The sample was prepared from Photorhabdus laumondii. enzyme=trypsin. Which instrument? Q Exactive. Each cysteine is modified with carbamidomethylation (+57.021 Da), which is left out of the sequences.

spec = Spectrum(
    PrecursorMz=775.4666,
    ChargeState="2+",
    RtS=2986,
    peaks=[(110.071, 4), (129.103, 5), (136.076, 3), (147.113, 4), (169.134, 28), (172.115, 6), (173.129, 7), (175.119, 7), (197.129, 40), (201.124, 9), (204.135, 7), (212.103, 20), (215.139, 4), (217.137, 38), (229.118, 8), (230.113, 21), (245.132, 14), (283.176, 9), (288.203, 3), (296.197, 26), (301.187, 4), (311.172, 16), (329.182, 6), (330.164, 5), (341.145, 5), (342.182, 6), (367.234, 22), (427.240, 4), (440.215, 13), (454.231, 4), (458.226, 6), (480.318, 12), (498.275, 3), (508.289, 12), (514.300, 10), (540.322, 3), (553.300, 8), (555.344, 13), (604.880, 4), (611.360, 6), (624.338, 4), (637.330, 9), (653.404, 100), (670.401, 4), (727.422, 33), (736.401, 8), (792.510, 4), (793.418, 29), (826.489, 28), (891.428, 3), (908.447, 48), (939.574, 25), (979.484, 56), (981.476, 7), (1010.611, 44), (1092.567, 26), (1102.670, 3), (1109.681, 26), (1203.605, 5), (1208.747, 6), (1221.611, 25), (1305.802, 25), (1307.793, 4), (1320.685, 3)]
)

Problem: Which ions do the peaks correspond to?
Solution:
| m/z | ion |
|---|---|
| 653.404 | y13++ |
| 1010.611 | y10 |
| 197.129 | internal PV |
| 217.137 | a2 |
| 727.422 | y7 |
| 826.489 | y8 |
| 169.134 | internal PV-CO |
| 296.197 | internal PVV |
| 1109.681 | y11 |
| 939.574 | y9 |
| 1305.802 | y13 |
| 367.234 | internal PVVA |
| 212.103 | internal PN |
| 311.172 | internal PNV |
| 245.132 | b2 |
| 555.344 | y11++ |
| 480.318 | internal PVVAL |
| 514.300 | y5 |
| 204.135 | y2 |
| 611.360 | b6 |
| 342.182 | b3 |
| 1208.747 | y12 |
| 129.103 | y1-H2O |
| 147.113 | y1 |
| 670.401 | y6 |
| 604.880 | y12++ |
| 540.322 | b5 |

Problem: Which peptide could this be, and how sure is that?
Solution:
* MIPVVALVGRPNVGK	almost certain, 99%